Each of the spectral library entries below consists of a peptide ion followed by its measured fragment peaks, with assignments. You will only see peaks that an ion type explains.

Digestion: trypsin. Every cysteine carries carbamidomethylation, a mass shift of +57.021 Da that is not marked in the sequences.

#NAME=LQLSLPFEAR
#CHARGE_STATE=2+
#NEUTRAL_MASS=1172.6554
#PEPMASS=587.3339
ProductMz,intensity,label
225.122,12,b2-NH3
242.152,59,b2
355.246,18,b3
375.210,12,y3
555.379,12,b5
619.339,30,y5
732.433,30,y6
819.438,77,y7
932.531,100,y8
$$$$
Confidence in the match: high

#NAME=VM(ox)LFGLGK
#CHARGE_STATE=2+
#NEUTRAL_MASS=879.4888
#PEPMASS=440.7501
ProductMz,intensity,label
247.105,33,b2
261.148,6,y5²⁺
318.173,13,internal-LFG
360.182,13,b3
374.235,25,y4
408.755,22,precursor-CH4SO²⁺
521.315,24,y5
634.393,100,y6
677.364,6,b6
781.429,38,y7
$$$$
Confidence in the match: high

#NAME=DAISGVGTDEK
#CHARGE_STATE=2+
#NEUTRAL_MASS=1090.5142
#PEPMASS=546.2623
ProductMz,intensity,label
147.116,3,y1
187.067,6,b2
258.145,6,y2-H2O
272.166,7,a3
276.160,3,y2
300.154,14,b3
369.181,4,b4-H2O
373.161,4,y3-H2O
387.185,6,b4
525.260,5,b6-H2O
549.250,16,y5
648.317,10,y6
705.335,23,y7
774.345,6,y8-H2O
792.368,100,y8
905.450,16,y9
$$$$
Confidence in the match: high